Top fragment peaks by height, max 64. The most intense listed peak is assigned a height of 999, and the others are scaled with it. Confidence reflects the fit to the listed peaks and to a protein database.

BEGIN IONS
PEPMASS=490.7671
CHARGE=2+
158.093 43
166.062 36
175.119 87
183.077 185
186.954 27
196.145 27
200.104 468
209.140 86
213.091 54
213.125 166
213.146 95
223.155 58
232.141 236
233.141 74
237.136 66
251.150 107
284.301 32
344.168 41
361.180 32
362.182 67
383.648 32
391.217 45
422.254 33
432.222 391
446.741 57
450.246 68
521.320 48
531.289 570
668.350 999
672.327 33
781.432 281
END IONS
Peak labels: [(175.119, "y1 +R"), (232.141, "y2 +G"), (361.180, "y3 +E"), (432.222, "y4 +A"), (531.289, "y5 +V"), (668.350, "y6 +H"), (781.432, "y7 +I"), (391.217, "y7²⁺"), (200.104, "b2 +AQ"), (450.246, "b4 +IH"), (158.093, "y1-NH3"), (446.741, "y8-NH3²⁺"), (183.077, "b2-NH3"), (422.254, "a4"), (209.140, "internal HV-CO"), (223.155, "internal IH-CO"), (237.136, "internal HV"), (251.150, "internal IH")]
Leading candidate: AQIHVAEGR (confidence 0.99)
Elemental formula: C41H69N15O13
Matched intensity: 84%
Backbone bonds with an ion: 7 of 8
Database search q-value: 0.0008
Organism: Homo sapiens
Termini: one end was not made by the enzyme

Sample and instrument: The sample material stems from Homo sapiens. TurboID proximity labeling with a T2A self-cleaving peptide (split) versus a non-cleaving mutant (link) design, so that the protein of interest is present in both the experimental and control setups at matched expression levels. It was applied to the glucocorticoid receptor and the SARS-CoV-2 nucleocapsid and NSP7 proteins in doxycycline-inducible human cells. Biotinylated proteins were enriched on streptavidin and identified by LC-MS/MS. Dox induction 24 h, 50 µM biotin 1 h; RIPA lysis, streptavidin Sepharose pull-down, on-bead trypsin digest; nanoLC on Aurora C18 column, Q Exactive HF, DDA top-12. Digestion: trypsin. MS instrument: Q Exactive HF. These are deconvoluted peaks, so an ion of higher charge, the precursor included, can appear at its 1+ m/z.